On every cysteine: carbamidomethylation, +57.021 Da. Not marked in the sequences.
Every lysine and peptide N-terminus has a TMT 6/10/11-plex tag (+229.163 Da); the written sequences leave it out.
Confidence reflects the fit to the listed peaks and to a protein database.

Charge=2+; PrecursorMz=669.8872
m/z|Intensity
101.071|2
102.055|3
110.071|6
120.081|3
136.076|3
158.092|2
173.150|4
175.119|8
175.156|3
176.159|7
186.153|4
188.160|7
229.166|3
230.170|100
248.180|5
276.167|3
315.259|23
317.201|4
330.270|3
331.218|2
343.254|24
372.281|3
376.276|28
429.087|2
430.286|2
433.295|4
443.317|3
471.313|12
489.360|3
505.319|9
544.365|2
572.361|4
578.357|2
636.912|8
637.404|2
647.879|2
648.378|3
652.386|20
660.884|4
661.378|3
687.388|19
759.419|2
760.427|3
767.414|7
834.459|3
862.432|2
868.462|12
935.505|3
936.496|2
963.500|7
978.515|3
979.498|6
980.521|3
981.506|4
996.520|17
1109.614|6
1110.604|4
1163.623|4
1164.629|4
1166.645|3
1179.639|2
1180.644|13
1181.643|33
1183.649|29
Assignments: 101.071 is imm(Q), 102.055 is imm(E), 120.081 is imm(F), 230.170 is tag ion, 315.259 is a1+, 343.254 is b1+, 376.276 is y1+, 443.317 is a2+, 471.313 is b2+, 505.319 is y2+, 544.365 is a3+, 572.361 is b3+, 652.386 is y3+, 660.884 is parent-H2O++, 661.378 is parent-NH3++, 687.388 is b4+, 767.414 is y4+, 834.459 is b5+, 868.462 is y5+, 935.505 is a6+, 963.500 is b6+, 978.515 is y6-H2O+, 979.498 is y6-NH3+, 996.520 is y6+
Potential peptides:
  IQTDFEK (0.99)
Modified residues: only the fixed ones
Elemental formula: C55[13C]8H101N11[15N]2O18
Intensity explained: 60%
Precursor neutral mass: 1337.760 Da
Order taken from the database: none

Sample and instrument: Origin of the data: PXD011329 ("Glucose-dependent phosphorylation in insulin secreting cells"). The analysed material came from Rattus norvegicus. Sample details: strain: INS-1E; material: cell lysate; medium: Krebs-Ringer bicarbonate HEPES buffer; multiplexed conditions: high glucose 16.7 mM and low glucose 2.5 mM at 5, 30 and 60 min. The proteins underwent trypsin digestion. The peptides were measured on LTQ Orbitrap Elite.